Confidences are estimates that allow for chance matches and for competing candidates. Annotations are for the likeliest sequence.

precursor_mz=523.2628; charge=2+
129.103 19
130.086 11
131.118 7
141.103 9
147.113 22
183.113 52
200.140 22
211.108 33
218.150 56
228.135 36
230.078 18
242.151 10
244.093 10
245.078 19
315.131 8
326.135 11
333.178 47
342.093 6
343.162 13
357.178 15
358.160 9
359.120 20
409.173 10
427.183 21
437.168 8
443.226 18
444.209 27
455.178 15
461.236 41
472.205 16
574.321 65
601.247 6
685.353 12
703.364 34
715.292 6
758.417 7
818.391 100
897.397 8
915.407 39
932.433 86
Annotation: y7 (818.391); y8 (932.433); y5 (574.321); y2 (218.150); y3 (333.178); y4 (461.236); y8-17 (915.407); b2 (228.135); y6 (703.364); b2-17 (211.108); y4-17 (444.209); y1 (147.113); a2 (200.140); int(NDE) (359.120); int(DE) (245.078); y1-18 (129.103); y4-18 (443.226); int(ND) (230.078); b4 (472.205); int(LQD) (357.178); b4-17 (455.178); b3 (343.162); y6-18 (685.353); b3-17 (326.135); y1-17 (130.086); int(LQ) (242.151); int(QD) (244.093); int(DEL) (358.160); int(QDA) (315.131)
Interpretation: LNDELQDAK
Match probability: 0.99
Mods: none
Precursor mass error: +2.2 ppm
Intensity explained: 86%
Backbone bonds with an ion: 8 of 8
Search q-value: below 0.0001
Taxon: Danio rerio
Neutral mass: 1044.511 Da

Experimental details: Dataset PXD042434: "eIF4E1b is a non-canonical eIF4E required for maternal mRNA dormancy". Organism(s): Danio rerio. Proteins were proteolysed with trypsin. The fragments were produced by HCD.